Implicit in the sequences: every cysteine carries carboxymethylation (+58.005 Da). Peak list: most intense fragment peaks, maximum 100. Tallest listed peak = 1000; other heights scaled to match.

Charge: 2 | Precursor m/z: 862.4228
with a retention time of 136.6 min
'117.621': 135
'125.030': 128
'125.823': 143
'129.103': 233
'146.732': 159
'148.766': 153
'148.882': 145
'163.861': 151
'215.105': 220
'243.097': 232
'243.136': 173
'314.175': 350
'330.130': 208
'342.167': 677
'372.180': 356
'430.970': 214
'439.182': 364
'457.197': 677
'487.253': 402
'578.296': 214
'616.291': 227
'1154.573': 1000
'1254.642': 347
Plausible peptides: {"[Formyl]-VDVDIPDVNIEGPDAK": 0.40}
Measured neutral mass: 1722.831 Da
Peak identities:
129.10	y1-H2O
215.11	a2
243.10	b2
243.14	int(IE)
314.18	a3
330.13	int(DVD)
342.17	b3
439.18	b4-H2O
457.20	b4
487.25	y5
616.29	y6
1154.57	y11

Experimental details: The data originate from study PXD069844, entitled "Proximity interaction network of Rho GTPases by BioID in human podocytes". The sample was sourced from Homo sapiens. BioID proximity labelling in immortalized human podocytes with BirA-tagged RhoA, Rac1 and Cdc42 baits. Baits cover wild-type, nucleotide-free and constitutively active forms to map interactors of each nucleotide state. Experimental condition: material: immortalized podocytes, streptavidin pulldown; treatment: BioID bait Cdc42; genotype: wild type. Protein cleavage by trypsin. Which instrument? Orbitrap Fusion.